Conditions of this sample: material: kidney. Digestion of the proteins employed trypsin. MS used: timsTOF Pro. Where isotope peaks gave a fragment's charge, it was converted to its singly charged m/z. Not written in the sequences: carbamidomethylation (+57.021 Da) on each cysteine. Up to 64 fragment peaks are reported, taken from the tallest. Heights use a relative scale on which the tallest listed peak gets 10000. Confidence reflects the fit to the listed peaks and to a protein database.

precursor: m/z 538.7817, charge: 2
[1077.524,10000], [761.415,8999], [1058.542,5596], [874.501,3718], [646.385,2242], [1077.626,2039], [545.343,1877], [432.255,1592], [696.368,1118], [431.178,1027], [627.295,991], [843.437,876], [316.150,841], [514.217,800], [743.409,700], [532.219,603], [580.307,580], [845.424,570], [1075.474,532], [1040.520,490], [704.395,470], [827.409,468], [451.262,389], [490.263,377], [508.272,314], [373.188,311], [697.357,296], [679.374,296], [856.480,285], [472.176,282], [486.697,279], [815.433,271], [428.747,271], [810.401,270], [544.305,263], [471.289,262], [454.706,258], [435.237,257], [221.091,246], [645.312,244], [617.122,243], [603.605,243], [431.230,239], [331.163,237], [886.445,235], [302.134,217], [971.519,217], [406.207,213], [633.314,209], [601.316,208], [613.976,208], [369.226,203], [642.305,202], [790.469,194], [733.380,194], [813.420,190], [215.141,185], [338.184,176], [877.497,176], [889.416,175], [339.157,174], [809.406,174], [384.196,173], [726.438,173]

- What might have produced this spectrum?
  SDLDTLK[Lactyl]GR
Estimated confidence: 90%

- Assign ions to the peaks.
  y_3 at 432.255 | y_4 at 545.343 | y_5 at 646.385 | y_6 at 761.415 | y_7 at 874.501 | b_3 at 316.150 | b_4 at 431.178 | b_5 at 532.219 | b_6 at 645.312 | b_7 at 845.424 | y_6-H2O at 743.409 | y_7-H2O at 856.480 | y_7-H2O 2+ at 428.747 | y_8-H2O at 971.519 | b_5-H2O at 514.217 | b_6-H2O at 627.295 | b_7-H2O at 827.409 | TL internal at 215.141

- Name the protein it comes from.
  Triokinase/FMN cyclase (Tkfc, Q8VC30), residues 40 to 48.

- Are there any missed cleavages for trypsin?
  No.

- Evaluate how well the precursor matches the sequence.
  Theoretical m/z 538.7828; mass error -2.0 ppm.

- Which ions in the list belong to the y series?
  y3, y4, y5, y6 and y7.